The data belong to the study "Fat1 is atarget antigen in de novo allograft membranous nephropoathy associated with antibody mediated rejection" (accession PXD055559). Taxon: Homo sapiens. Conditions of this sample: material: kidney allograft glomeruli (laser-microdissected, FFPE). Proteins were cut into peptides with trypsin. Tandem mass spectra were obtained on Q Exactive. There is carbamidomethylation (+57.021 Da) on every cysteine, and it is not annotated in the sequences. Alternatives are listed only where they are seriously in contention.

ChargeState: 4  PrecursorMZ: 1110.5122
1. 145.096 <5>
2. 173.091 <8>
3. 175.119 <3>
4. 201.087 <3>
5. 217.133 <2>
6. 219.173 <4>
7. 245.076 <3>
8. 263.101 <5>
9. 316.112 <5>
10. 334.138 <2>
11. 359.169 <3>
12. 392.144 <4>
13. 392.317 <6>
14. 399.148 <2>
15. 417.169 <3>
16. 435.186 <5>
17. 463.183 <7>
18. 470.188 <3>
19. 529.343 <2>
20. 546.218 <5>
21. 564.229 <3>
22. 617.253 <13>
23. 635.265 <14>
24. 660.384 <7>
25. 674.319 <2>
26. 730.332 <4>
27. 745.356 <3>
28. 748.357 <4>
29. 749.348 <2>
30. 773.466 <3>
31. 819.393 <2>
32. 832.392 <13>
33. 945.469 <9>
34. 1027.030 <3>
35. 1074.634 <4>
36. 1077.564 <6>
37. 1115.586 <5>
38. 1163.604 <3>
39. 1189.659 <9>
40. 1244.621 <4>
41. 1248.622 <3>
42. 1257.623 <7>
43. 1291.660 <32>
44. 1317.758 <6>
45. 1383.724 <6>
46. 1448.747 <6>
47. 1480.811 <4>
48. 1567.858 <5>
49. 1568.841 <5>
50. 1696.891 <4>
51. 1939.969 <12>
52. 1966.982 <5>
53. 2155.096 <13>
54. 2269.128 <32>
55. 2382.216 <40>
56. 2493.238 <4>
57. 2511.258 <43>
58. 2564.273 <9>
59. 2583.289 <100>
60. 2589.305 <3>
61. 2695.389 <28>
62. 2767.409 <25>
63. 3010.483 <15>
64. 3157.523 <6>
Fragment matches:
y5 674.319
y6 +A 745.356
y7 +S 832.392
y8 +I 945.469
y10 +GL 1115.586
y11 +E 1244.621
y17 1966.982
y20++ +FIV 1163.604
Candidate: AAPFNNWM[+15.9949]ESAM[+15.9949]EDLQDMFIVHTIEEIEGLISAHDQFK
Match confidence: very low
Other possibilities: AAPFNNWM[+15.9949]ESAMEDLQDM[+15.9949]FIVHTIEEIEGLISAHDQFK - very low; AAPFNNWMESAM[+15.9949]EDLQDM[+15.9949]FIVHTIEEIEGLISAHDQFK - very low
Too few site-determining ions to place the modification firmly.
Precursor neutral mass: 4438.020 Da